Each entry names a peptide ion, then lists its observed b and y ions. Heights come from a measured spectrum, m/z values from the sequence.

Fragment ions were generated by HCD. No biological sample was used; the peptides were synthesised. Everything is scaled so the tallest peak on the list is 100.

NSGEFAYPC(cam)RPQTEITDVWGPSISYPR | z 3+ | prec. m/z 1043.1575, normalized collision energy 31
(175.119 21) y1
(202.082 39) b2
(259.104 17) b3
(272.172 20) y2
(388.146 31) b4
(410.222 6) y7^2
(435.235 7) y3
(522.267 18) y4
(535.215 8) b5
(606.252 21) b6
(769.315 14) b7
(819.436 48) y7
(876.457 100) y8
(1062.537 67) y9
(1161.605 21) y10
(1180.079 72) y20^2
(1261.610 32) y21^2
(1276.632 16) y11
(1297.129 17) y22^2
(1370.663 18) y23^2
(1377.680 17) y12

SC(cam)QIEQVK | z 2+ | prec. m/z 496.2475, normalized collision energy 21
(147.113 16) y1
(246.181 8) y2
(248.070 69) b2
(372.716 3) y6^2
(374.240 9) y3
(376.129 23) b3
(452.731 23) y7^2
(489.213 12) b4
(503.282 31) y4
(616.366 42) y5
(618.255 4) b5
(744.425 100) y6
(746.314 4) b6
(845.382 11) b7
(904.456 1) y7

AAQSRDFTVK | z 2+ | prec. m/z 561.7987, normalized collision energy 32
(143.081 16) b2
(147.113 100) y1
(246.181 36) y2
(271.140 5) b3
(315.154 1) b6^2
(347.229 8) y3
(388.688 2) b7^2
(439.212 12) b8^2
(490.762 18) y8^2
(494.297 28) y4
(514.273 6) b5
(526.280 20) y9^2
(609.324 4) y5
(629.300 45) b6
(765.425 2) y6
(776.369 20) b7
(852.457 18) y7
(877.416 91) b8
(976.485 75) b9
(980.516 12) y8
(1051.553 2) y9

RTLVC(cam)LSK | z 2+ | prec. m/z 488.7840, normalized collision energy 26
(147.113 54) y1
(234.145 82) y2
(315.673 25) b5^2
(347.229 19) y3
(371.240 4) b3
(372.215 3) b6^2
(415.731 22) b7^2
(470.309 51) b4
(507.260 19) y4
(606.328 4) y5
(630.339 69) b5
(743.423 93) b6
(820.460 8) y7
(830.455 100) b7

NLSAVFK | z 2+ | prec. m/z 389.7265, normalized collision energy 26
(147.113 16) y1
(228.134 15) b2
(232.647 1) y4^2
(294.181 54) y2
(315.166 1) b3
(332.705 2) y6^2
(386.203 1) b4
(393.250 13) y3
(464.287 17) y4
(485.272 1) b5
(551.319 100) y5
(664.403 11) y6

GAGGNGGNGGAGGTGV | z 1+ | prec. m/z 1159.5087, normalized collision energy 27
(575.278 89) y8
(585.238 53) b8
(699.281 39) b10
(746.343 45) y10
(770.318 67) b11
(803.364 100) y11
(985.408 44) b14
(1031.450 78) y14

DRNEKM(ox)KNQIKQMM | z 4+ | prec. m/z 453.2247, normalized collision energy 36
(150.058 100) y1
(272.135 9) b2
(281.099 6) y2
(322.162 2) b5^2
(344.835 3) b8^3
(386.178 12) b3
(387.521 3) b9^3
(432.559 3) y10^3
(459.727 10) b7^2
(467.914 7) b11^3
(510.600 30) b12^3
(515.221 22) b4
(516.748 5) b8^2
(537.252 14) y4
(554.280 12) b13^3
(565.621 4) y13^3
(580.777 15) b9^2
(584.288 5) y9^2
(637.320 17) b10^2
(643.316 15) b5
(650.336 4) y5
(701.367 14) b11^2
(765.396 3) b12^2
(790.351 3) b6

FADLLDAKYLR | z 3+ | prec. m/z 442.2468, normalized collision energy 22
(175.119 1) y1
(219.113 14) b2
(288.203 1) y2
(290.184 1) y4^2
(325.703 17) y5^2
(334.140 4) b3
(383.216 2) y6^2
(439.758 9) y7^2
(447.224 1) b4
(451.266 5) y3
(496.300 12) y8^2
(553.814 100) y9^2
(560.308 1) b5
(579.361 2) y4
(589.332 67) y10^2
(650.398 3) y5
(675.335 2) b6
(746.372 1) b7
(765.425 5) y6
(878.509 2) y7

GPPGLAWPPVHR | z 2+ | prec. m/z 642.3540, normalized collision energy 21
(155.081 17) b2
(175.119 12) y1
(422.240 37) b5
(493.277 45) b6
(565.317 18) y10^2
(605.352 100) y5
(679.356 78) b7
(791.431 47) y6
(862.468 31) y7
(1109.589 14) b11
(1129.626 37) y10

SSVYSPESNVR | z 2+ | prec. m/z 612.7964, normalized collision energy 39
(175.071 18) b2
(175.119 22) y1
(274.140 10) b3
(274.187 4) y2
(351.182 18) y6^2
(388.230 4) y3
(394.698 1) y7^2
(475.262 36) y4
(604.305 15) y5
(701.358 100) y6
(788.390 82) y7
(951.453 77) y8
(1050.521 7) y9

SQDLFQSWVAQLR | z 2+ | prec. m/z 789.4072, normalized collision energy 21
(175.119 24) y1
(216.098 46) b2
(288.203 36) y2
(331.125 69) b3
(416.262 35) y3
(444.209 64) b4
(487.299 98) y4
(494.272 1) y8^2
(567.806 3) y9^2
(586.367 57) y5
(591.277 47) b5
(624.348 3) y10^2
(681.862 8) y11^2
(719.336 30) b6
(745.891 3) y12^2
(772.446 51) y6
(806.368 18) b7
(859.478 100) y7
(987.537 94) y8
(992.447 13) b8
(1091.516 24) b9
(1134.605 85) y9
(1162.553 10) b10
(1247.690 15) y10
(1290.611 10) b11
(1362.716 37) y11
(1403.695 9) b12

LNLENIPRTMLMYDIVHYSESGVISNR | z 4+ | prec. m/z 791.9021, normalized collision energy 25
(175.119 2) y1
(228.134 100) b2
(289.162 3) y2
(294.677 1) y5^2
(341.218 20) b3
(366.704 2) y7^2
(376.194 15) y3
(470.261 9) b4
(475.775 1) b8^2
(489.278 21) y4
(526.298 3) b9^2
(584.304 5) b5
(588.346 4) y5
(591.819 5) b10^2
(624.802 15) y11^2
(645.368 7) y6
(648.361 5) b11^2
(674.336 4) y12^2
(685.357 2) b17^3
(697.388 8) b6
(705.340 3) y18^3
(713.881 4) b12^2
(730.878 9) y13^2
(732.400 8) y7
(739.711 1) b18^3
(788.392 26) y14^2
(791.056 2) y20^3
(823.407 45) y21^3
(852.926 1) b14^2
(861.102 7) y22^3
(861.442 18) y8
(869.923 12) y15^2
(892.777 2) b23^3
(899.116 32) y23^3
(930.472 2) b24^3
(935.444 10) y16^2
(942.130 33) y24^3
(948.474 9) y9
(959.482 4) b25^3
(979.825 65) y25^3
(991.986 8) y17^2
(1017.839 19) y26^3
(1111.538 6) y10
(1248.597 3) y11
(1289.127 2) b22^2

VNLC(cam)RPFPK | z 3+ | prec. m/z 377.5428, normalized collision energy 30
(147.113 20) y1
(214.119 16) b2
(244.166 100) y2
(322.698 4) y5^2
(391.234 5) y3
(402.713 23) y6^2
(459.255 49) y7^2
(488.287 13) y4
(516.276 61) y8^2
(643.334 1) b5
(644.388 12) y5
(804.419 65) y6
(917.503 8) y7